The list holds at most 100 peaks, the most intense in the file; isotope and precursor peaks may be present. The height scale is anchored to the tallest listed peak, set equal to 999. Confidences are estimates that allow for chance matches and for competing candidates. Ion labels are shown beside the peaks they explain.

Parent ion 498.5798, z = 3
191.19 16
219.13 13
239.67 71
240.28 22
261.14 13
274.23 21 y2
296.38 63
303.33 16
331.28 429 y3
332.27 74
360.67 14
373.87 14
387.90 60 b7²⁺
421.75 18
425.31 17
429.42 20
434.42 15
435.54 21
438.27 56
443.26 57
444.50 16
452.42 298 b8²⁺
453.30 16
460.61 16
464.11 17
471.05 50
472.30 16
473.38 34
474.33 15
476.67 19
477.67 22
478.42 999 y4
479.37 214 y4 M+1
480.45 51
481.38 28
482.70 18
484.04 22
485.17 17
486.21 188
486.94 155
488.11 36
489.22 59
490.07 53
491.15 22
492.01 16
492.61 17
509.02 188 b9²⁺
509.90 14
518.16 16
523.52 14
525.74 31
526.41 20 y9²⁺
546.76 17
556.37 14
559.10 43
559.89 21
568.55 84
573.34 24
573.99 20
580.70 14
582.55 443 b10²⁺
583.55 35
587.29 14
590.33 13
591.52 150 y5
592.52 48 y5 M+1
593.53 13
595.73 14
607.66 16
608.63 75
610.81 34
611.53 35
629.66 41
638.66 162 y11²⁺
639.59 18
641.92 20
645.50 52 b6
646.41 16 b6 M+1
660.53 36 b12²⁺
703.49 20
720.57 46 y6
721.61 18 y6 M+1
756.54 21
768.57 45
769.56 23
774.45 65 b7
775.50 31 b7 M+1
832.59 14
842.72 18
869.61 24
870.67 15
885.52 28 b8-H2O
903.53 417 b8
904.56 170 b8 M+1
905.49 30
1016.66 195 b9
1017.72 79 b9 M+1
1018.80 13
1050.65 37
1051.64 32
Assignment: AFSHAMEEIFGVR
Chance of being right: 0.99
Modified residues: none; Error: +2.9 ppm; Share of listed intensity explained: 64%; Bonds covered: 9 of 12; Source protein: HAD family hydrolase (SELMODRAFT_90391, D8RC58); Measured neutral mass: 1492.718 Da

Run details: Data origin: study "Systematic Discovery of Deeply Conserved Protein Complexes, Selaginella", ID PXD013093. Sample species: Selaginella moellendorffii. Sample details: run type: fraction series; material: green tissue; extract: native protein extract, size exclusion chromatography; fraction: SEC fraction 26. Protease used: trypsin. MS used: Orbitrap Fusion Lumos. Fragment m/z values are accurate only to about 0.5.